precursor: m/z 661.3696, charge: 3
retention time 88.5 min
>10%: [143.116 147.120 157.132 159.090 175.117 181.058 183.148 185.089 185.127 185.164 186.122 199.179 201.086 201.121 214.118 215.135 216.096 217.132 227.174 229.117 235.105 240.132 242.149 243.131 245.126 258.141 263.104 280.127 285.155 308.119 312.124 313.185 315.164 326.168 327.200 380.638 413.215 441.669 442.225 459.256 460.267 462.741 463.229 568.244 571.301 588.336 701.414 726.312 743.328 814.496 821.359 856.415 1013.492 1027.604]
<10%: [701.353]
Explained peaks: 588.336 (y(5)), 701.414 (y(6)), 814.496 (y(7)), 1027.604 (y(9)), 216.096 (b(2)), 315.164 (b(3)), 743.328 (b(7)), 856.415 (b(8)), 258.141 (y(2)-H2O), 571.301 (y(5)-NH3), 285.155 (internal GNL), 313.185 (internal VNV), 327.200 (internal NLV), 442.225 (internal QALE)
Candidate: SQVEQGNLVNVLLQALEK
Posterior probability: 90%
Mods: none; Chemical formula: C86H148N24O29; Calculated mass: 1981.0844 Da; Error: +1.3 ppm; Matched intensity: 39%; Bonds covered: 8 of 17; Protein: Uncharacterized protein (PTTT1_LOCUS12423, A0A8J9SS20); Protein's organism: Phaeodactylum tricornutum; Stretches of unproven order: S1-Q2, E4-N7, N10-V11, Q14-K18

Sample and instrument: The material is from Phaeodactylum tricornutum. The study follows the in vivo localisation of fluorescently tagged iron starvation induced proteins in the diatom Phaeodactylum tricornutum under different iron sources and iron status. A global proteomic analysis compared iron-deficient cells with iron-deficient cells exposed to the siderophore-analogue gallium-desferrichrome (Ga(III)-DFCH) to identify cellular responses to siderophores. Experimental condition: material: cells. Proteolysis: trypsin. Acquisition instrument: Q Exactive Plus.